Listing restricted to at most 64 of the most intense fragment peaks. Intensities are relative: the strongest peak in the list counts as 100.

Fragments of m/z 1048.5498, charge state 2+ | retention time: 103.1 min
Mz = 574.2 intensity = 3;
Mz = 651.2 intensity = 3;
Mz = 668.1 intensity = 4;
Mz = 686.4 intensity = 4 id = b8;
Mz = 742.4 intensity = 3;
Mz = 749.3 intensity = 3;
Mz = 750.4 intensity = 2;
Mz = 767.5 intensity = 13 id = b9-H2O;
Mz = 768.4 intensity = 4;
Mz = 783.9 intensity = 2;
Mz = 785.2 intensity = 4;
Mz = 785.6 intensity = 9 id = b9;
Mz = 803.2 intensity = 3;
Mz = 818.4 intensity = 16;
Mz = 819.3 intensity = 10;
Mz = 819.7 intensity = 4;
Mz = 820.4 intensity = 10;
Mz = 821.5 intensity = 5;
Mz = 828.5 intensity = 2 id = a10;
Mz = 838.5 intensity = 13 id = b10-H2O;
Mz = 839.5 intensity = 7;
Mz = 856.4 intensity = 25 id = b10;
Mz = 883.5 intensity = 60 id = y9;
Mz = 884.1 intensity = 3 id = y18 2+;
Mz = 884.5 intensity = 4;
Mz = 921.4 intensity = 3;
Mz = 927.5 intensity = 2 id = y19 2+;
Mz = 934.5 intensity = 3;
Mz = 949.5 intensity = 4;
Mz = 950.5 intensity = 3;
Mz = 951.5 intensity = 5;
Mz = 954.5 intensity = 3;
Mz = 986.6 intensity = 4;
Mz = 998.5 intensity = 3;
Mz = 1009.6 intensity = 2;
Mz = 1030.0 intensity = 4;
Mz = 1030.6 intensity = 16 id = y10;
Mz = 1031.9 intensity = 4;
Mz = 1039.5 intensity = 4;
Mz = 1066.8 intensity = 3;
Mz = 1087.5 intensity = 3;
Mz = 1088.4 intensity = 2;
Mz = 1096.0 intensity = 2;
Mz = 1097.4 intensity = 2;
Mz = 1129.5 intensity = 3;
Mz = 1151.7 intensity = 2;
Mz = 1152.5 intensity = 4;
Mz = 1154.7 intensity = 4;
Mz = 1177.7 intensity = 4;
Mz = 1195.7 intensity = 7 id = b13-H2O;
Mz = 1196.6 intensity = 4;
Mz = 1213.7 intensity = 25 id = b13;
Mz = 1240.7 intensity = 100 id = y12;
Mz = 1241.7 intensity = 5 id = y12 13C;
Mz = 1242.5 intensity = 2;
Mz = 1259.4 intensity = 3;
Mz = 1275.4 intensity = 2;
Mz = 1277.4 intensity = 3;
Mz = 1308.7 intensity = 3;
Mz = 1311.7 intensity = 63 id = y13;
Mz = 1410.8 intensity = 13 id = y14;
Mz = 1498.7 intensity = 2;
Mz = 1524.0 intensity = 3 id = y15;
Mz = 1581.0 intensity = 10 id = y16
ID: NGASSVGLVAPLFPPDAVAGEK
Confidence: 0.90
Modifications: none | Formula: C94H150N24O30 | Calculated monoisotopic mass: 2095.0950 Da | Precursor mass error: -4.7 ppm | Matched intensity: 68% | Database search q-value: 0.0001 | Protein's organism: Prymnesium parvum | Residues the ladder does not order: N1-A3, S5-V6, P11-L12, P14-K22

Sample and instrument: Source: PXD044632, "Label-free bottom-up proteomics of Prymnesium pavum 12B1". This one is from Prymnesium parvum. Sample conditions: strain: 12B1; material: lyophilized cell pellet; extract: tryptic peptides (urea/SDS lysate). Digest: trypsin. These are CID spectra acquired on Orbitrap Fusion. Fragment tolerance: 0.5 m/z.